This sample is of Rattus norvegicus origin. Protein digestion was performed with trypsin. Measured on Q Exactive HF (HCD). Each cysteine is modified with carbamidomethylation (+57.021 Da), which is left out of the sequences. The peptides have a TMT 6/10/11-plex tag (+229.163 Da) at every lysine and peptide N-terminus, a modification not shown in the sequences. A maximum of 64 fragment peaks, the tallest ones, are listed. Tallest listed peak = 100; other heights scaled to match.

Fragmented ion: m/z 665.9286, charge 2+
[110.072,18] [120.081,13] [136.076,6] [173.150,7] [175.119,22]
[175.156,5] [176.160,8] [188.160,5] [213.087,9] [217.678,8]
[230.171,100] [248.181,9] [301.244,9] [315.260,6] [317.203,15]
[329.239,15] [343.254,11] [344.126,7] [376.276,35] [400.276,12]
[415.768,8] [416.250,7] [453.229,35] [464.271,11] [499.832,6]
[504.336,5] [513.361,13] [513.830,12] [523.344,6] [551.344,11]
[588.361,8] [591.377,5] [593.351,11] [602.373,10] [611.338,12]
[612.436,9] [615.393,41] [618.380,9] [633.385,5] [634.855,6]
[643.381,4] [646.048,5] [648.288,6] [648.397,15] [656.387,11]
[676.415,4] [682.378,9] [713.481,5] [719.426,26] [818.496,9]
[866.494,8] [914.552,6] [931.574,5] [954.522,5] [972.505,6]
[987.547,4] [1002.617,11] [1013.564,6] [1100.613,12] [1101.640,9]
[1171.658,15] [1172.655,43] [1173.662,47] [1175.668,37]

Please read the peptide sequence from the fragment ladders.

The neutral mass is 1329.843 Da for the 2+ precursor at m/z 665.9286.

From the C-terminus, the y series, with water plus one proton (19.018) as its origin:
y1 376.276: +357.258 = K(+229.16)
y(n) 618.380: +242.104 = possibly N + Q (order not shown)
y(n) 719.426: +101.046 = T
y(n) 818.496: +99.070 = V
y(n) 931.574: +113.078 = L/I
y(n) 1002.617: +71.043 = A
Difference between MH+ and the last y ion: 328.23 = V with the terminal +229.16

The b series goes from the N-terminus, and its starting value is a proton (1.007):
b1 329.239: +328.232 = V with the terminal +229.16
b2 400.276: +71.037 = A
b3 513.361: +113.085 = L/I
b5 713.481: +200.120 = possibly L/I + S, or T + V (order not shown)

These steps get as far as VALVT<gap 242.104>K, leaving the gaps open. L stands for leucine or isoleucine, which have the same mass.

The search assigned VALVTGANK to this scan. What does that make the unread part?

Gap 242.104 -> GAN (242.102)
Peptide mass: 1329.839 Da (calculated).

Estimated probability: 0.99
What each peak is: 230.171 [whole tag], 301.244 [a(1)], 329.239 [b(1)], 376.276 [y(1)], 400.276 [b(2)], 513.361 [b(3)], 618.380 [y(4)], 713.481 [b(5)], 719.426 [y(5)], 818.496 [y(6)], 914.552 [y(7)-NH3], 931.574 [y(7)], 1002.617 [y(8)]
Apparently also in the isolation window: SFFAGSQK (2+, m/z 665.38): 464.271 [b(2)], 504.336 [y(2)], 611.338 [b(3)], 682.378 [b(4)], 866.494 [y(6)], 1013.564 [y(7)]